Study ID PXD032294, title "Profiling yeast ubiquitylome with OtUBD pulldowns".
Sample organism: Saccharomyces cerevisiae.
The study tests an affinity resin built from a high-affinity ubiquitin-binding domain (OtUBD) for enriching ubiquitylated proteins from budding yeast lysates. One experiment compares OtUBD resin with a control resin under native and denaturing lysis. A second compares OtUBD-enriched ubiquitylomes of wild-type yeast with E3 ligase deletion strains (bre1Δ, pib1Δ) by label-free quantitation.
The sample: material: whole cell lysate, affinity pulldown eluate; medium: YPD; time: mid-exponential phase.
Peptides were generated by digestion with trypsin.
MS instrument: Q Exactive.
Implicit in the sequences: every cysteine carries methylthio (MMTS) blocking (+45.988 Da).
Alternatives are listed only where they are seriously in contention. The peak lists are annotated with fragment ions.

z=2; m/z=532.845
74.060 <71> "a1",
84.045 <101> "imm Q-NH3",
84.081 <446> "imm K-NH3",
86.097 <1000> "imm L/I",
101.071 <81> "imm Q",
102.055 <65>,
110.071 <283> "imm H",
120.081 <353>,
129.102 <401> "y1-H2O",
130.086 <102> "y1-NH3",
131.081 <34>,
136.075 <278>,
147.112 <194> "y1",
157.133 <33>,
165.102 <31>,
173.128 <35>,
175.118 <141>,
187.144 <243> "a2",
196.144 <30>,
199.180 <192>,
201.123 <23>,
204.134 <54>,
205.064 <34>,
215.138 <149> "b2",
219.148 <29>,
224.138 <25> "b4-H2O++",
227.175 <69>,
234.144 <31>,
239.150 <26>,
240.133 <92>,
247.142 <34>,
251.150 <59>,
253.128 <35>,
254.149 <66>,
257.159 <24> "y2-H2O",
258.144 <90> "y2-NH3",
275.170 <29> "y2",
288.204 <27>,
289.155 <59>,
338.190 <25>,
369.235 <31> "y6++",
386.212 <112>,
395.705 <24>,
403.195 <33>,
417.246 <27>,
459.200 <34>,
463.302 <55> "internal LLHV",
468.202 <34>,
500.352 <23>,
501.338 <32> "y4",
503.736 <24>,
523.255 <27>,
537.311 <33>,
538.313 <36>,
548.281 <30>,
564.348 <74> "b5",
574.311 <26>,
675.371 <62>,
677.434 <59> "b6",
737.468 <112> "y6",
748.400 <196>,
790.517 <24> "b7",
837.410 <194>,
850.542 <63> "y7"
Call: TLLHVLLQK
How sure: very high, 99%
Could also be: none
Cleavages seen: 6 of 8 | Protein: YAP1-binding protein 1 (YBP1, P38315) | Position in protein: 476-484 | Order taken from the database: T1-L2, H4-V5